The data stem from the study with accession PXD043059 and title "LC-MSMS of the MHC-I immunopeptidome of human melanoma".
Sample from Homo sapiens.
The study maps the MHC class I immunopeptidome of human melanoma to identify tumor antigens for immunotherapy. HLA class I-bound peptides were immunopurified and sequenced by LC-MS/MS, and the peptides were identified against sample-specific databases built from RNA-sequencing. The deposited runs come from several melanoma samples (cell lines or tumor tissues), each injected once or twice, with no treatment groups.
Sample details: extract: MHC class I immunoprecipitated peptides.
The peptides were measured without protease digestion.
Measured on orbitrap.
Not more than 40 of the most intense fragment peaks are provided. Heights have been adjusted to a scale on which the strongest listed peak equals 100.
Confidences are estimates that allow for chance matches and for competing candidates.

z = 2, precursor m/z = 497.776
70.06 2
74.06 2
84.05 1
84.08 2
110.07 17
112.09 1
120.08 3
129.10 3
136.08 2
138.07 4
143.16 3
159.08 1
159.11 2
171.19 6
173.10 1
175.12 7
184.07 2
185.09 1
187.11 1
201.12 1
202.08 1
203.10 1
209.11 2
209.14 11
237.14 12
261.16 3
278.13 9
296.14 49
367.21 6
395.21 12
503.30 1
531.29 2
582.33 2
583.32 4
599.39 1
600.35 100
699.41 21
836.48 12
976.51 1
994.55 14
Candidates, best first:
#1 SAHVPSLQR: near certain
Modified residues: none
Chemical formula: C42H71N15O13
Theoretical neutral mass: 993.5356 Da
Explained intensity: 88%
Bond coverage: 5 of 8
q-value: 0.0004
Source protein: Acetyl-coenzyme A synthetase, cytoplasmic (ACSS2, Q9NR19)
Taxon: Homo sapiens
Measured neutral mass: 993.537 Da
Order not shown by the fragments: S1-A2, S6-Q8
Ion assignments:
- imm(Q-NH3), 84.05
- imm(H), 110.07
- imm(R-NH3), 112.09
- b2, 159.08
- y1, 175.12
- internal PS, 185.09
- internal SL, 201.12
- internal AH, 209.11
- internal HV-CO, 209.14
- internal HV, 237.14
- b3-H2O, 278.13
- b3, 296.14
- a4, 367.21
- b4, 395.21
- y4, 503.30
- y5-H2O, 582.33
- y5-NH3, 583.32
- y5, 600.35
- y6, 699.41
- y7, 836.48
- p, 994.55